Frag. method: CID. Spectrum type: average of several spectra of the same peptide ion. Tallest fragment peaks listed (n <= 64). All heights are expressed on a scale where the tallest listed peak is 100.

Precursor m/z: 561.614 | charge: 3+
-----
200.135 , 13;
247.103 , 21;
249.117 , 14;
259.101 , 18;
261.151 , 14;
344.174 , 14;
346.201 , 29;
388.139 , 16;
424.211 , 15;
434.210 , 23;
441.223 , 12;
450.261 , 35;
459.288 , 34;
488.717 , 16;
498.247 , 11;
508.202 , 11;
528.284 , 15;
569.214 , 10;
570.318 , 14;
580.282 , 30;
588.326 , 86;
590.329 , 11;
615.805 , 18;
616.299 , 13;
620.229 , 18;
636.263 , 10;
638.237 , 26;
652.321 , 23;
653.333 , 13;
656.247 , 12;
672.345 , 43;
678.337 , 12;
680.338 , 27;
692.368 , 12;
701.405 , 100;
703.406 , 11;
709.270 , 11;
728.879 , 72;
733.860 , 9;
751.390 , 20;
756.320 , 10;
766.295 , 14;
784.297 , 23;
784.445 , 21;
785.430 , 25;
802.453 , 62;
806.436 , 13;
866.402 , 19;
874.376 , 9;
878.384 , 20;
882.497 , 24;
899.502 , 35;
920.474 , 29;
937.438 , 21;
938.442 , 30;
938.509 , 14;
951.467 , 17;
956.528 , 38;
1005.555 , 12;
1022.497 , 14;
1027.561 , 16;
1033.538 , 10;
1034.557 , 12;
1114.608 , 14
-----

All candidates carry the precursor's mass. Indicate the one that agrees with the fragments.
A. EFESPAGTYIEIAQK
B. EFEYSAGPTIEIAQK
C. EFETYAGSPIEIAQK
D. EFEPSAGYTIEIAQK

Chosen: B (EFEYSAGPTIEIAQK). Matched b and y ions per candidate: 4 for A, 13 for B, 4 for C and 5 for D.

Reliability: 99%
Interpreted peaks:
a2	249.117
b2-H2O	259.101
int(TIE)	344.174
y3	346.201
b3-H2O	388.139
int(PTIE)	441.223
y8++	450.261
y4	459.288
b4	569.214
y5-H2O	570.318
y5	588.326
b5-H2O	638.237
b5	656.247
y6	701.405
b6-H2O	709.270
b7-H2O	766.295
b7	784.297
y7-H2O	784.445
y7-NH3	785.430
y7	802.453
y8	899.502
y9-H2O	938.509
y9	956.528
y10	1027.561
y11	1114.608